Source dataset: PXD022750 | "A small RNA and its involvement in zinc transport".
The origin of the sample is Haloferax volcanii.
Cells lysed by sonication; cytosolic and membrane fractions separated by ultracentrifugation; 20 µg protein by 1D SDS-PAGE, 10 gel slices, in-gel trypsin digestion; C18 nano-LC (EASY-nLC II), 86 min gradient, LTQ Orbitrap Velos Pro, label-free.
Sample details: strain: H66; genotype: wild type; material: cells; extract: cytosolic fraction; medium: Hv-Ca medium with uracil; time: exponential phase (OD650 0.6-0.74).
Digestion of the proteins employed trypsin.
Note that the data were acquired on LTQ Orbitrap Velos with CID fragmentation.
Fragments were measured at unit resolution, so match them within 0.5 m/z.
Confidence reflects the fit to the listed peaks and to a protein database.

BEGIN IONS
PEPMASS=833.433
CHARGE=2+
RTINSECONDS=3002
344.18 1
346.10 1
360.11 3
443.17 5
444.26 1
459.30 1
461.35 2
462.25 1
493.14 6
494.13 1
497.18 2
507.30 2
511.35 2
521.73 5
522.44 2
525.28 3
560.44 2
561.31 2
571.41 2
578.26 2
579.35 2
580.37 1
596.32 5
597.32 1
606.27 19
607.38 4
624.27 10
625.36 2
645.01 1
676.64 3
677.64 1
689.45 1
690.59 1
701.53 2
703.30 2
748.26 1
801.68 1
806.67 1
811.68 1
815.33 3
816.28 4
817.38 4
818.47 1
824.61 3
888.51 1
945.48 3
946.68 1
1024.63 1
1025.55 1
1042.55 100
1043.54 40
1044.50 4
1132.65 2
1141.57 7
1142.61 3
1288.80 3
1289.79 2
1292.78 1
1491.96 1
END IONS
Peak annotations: {"360.11": "b3-H2O", "521.73": "y10++", "525.28": "b4", "571.41": "y11++", "596.32": "a5", "606.27": "b5-H2O", "607.38": "b5-H2O 13C", "624.27": "b5", "625.36": "b5 13C", "701.53": "y13++", "824.61": "p-H2O++", "945.48": "y9", "1042.55": "y10", "1043.54": "y10 13C", "1141.57": "y11", "1142.61": "y11 13C", "1288.80": "y12", "1289.79": "y12 13C"}
Putative peptide: YTIFVPGAQEGQTVR
P(correct): 99%
Also possible: -
PTMs: none
Backbone bonds with an ion: 5 of 14
Measured neutral mass: 1664.851 Da